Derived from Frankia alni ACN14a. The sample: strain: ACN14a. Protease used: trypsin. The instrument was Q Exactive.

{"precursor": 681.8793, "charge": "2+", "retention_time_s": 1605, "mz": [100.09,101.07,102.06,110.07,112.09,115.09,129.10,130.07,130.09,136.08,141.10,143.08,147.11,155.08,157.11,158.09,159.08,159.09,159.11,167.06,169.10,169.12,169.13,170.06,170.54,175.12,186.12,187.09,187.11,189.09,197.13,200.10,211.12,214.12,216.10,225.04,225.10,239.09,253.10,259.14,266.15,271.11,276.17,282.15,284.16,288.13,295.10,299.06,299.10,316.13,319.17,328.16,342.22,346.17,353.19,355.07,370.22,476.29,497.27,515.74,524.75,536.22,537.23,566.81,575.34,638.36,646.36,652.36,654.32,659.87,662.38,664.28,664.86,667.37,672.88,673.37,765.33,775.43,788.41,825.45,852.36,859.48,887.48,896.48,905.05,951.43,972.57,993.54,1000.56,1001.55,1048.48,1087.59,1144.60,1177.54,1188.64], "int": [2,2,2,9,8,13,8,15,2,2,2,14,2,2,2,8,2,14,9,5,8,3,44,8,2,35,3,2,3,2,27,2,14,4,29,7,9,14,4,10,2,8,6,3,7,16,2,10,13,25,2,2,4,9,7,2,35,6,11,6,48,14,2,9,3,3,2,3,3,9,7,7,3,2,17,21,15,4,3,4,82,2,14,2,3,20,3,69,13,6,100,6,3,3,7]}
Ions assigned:
* 175.12 = y1
* 276.17 = y2
* 476.29 = y4
* 662.38 = y6
* 825.45 = y7
* 896.48 = y8
* 993.54 = y9
* 497.27 = y9++
* 646.36 = y12++
* 143.08 = b2
* 214.12 = b3
* 370.22 = b4
* 788.41 = b8
* 887.48 = b9
* 1000.56 = b10
* 1087.59 = b11
* 1188.64 = b12
* 157.11 = y1-H2O
* 158.09 = y1-NH3
* 259.14 = y2-NH3
* 346.17 = y3-NH3
* 566.81 = y10-NH3++
* 353.19 = b4-NH3
* 115.09 = a2
* 186.12 = a3
* 342.22 = a4
* 859.48 = a9
* 972.57 = a10
* 672.88 = prec-H2O++
* 673.37 = prec-NH3++
* 112.09 = imm(R-NH3)
* 136.08 = imm(Y)
Suggested sequence: AAARPAYSVLSTR
Probability: 99%
Calculated monoisotopic mass: 1361.7415 Da
Explained intensity: 34%
Bond coverage: 12 of 12
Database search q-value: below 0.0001